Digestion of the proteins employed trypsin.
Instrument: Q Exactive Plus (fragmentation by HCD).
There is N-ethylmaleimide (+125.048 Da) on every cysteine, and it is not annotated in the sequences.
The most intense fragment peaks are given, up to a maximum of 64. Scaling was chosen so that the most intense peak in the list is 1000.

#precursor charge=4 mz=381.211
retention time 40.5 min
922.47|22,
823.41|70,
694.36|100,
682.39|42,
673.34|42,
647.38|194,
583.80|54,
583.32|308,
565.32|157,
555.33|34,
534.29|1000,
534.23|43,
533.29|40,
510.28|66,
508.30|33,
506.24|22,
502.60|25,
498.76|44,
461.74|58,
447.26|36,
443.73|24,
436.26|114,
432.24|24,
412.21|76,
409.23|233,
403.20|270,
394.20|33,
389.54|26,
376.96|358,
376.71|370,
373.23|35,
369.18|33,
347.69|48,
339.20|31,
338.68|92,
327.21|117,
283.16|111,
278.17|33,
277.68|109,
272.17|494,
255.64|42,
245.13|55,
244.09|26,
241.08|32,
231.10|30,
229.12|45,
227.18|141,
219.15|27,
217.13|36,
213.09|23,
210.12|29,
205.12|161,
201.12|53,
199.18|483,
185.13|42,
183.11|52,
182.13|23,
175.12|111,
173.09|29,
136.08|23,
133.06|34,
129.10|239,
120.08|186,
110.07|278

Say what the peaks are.
175.12 y_1 +R; 272.17 y_2 +P; 409.23 y_3 +H; 205.12 y_3++; 508.30 y_4 +V; 565.32 y_5 +G; 283.16 y_5++; 694.36 y_6 +E; 347.69 y_6++; 823.41 y_7 +E; 412.21 y_7++; 922.47 y_8 +V; 461.74 y_8++; 583.80 y_10++ +PF; 389.54 y_10+++; 432.24 y_11+++ +K; 338.68 y_6-H2O++; 403.20 y_7-H2O++; 210.12 b_2-H2O; 339.20 b_3-NH3; 436.26 b_4-NH3; 583.32 b_5-NH3; 682.39 b_6-NH3; 498.76 b_9-H2O++; 376.71 p-H2O++++; 376.96 p-NH3++++; 201.12 VE-CO internal; 217.13 PF-CO internal; 229.12 VE internal; 245.13 PF internal; 373.23 KPF internal; 110.07 imm. H; 120.08 imm. F

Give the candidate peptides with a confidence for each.
QVKPFVEEGVHPR [firm, 99%]

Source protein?
T-complex protein 1 subunit eta (CCT7, Q9VHL2), residues 106 to 118.

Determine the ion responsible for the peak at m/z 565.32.
The identity of the m/z 565.32 peak is y_5: the last 5 residues (GVHPR), charge 1+.

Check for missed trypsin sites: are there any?
Missed sites: 0.

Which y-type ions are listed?
y1, y2, y3, y4, y5, y6, y7, y8, y10 and y11.